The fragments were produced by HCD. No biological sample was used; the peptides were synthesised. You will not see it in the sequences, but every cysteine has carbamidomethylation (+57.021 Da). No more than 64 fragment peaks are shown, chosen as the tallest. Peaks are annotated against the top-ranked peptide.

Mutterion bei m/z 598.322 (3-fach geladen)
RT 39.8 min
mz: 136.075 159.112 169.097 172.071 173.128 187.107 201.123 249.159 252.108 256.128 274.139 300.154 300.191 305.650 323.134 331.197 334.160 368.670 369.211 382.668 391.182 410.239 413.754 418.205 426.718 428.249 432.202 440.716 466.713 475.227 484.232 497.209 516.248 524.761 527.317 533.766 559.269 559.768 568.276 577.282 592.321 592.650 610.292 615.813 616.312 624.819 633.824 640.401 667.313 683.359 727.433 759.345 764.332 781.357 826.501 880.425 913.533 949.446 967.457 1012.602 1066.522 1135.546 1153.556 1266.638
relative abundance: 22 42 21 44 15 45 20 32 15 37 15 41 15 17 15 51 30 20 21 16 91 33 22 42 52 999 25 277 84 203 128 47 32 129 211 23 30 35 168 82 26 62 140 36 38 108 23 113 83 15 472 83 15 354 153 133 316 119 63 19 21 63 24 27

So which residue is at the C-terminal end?
Lysine (K)

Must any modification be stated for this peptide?
No modification to report.

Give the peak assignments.
331.197 = y3 +PSK, 428.249 = y4 +P, 527.317 = y5 +V, 640.401 = y6 +L, 727.433 = y7 +S, 826.501 = y8 +V, 413.754 = y8 2+, 913.533 = y9 +S, 1012.602 = y10 +V, 252.108 = b2 +HN, 497.209 = b5 +STG, 610.292 = b6 +L, 305.650 = b6 2+, 667.313 = b7 +G, 334.160 = b7 2+, 781.357 = b8 +N, 391.182 = b8 2+, 880.425 = b9 +V, 440.716 = b9 2+, 967.457 = b10 +S, 484.232 = b10 2+, 1066.522 = b11 +V, 533.766 = b11 2+, 1153.556 = b12 +S, 577.282 = b12 2+, 1266.638 = b13 +L, 633.824 = b13 2+, 683.359 = b14 2+ +V, 410.239 = y4-H2O, 764.332 = b8-NH3, 382.668 = b8-NH3 2+, 432.202 = b9-NH3 2+, 949.446 = b10-H2O, 475.227 = b10-H2O 2+, 524.761 = b11-H2O 2+, 1135.546 = b12-H2O, 568.276 = b12-H2O 2+, 624.819 = b13-H2O 2+, 592.321 = parent-H2O 3+, 592.650 = parent-NH3 3+, 159.112 = VS-CO internal, 169.097 = VS-H2O internal, 172.071 = GN internal, 173.128 = SL-CO internal, 187.107 = VS internal, 201.123 = SL internal, 256.128 = SVS-H2O internal, 274.139 = SVS internal, 300.191 = VSL internal

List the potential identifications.
HNSTGLGNVSVSLVPPSK
Estimated confidence: 99%

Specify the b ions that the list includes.
b2, b5, b6, b7, b8, b9, b10, b11, b12, b13 and b14.

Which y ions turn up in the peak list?
y3, y4, y5, y6, y7, y8, y9 and y10.